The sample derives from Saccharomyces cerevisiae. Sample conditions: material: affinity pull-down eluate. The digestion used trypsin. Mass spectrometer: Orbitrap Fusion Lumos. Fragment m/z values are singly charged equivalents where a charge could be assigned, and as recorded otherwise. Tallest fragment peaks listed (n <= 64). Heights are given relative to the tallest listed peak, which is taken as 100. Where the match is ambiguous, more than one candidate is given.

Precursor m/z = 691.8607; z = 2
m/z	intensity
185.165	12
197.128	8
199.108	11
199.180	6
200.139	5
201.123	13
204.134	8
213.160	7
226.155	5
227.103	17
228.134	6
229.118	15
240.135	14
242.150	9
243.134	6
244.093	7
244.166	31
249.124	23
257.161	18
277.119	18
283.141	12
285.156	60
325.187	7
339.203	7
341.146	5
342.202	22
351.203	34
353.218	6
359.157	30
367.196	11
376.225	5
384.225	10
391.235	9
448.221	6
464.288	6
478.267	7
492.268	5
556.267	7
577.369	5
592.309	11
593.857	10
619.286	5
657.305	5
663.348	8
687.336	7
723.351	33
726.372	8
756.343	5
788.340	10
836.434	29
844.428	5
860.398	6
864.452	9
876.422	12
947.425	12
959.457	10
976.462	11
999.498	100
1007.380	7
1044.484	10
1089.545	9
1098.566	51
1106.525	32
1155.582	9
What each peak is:
999.498 → y8+
285.156 → b3+
1098.566 → y9+
723.351 → y6+
244.166 → y2+
836.434 → y7+
257.161 → a3+
185.165 → IV-CO internal
367.196 → b4-NH3+
592.309 → y5+
384.225 → b4+
391.235 → y3+
663.348 → y11++
213.160 → IV internal
478.267 → y4+
228.134 → NI internal
200.139 → NI-CO internal
226.155 → y2-H2O+
376.225 → IVY internal
Putative peptide: GNIVYIMNSFPK
Match probability: 99%
Competing matches: none
Elemental formula: C64H99N15O17S
Calculated monoisotopic mass: 1381.7064 Da
Precursor error: +0.3 ppm
Matched intensity: 46%
Bonds covered: 9 of 11
Stretches of unproven order: N2-I3, P11-K12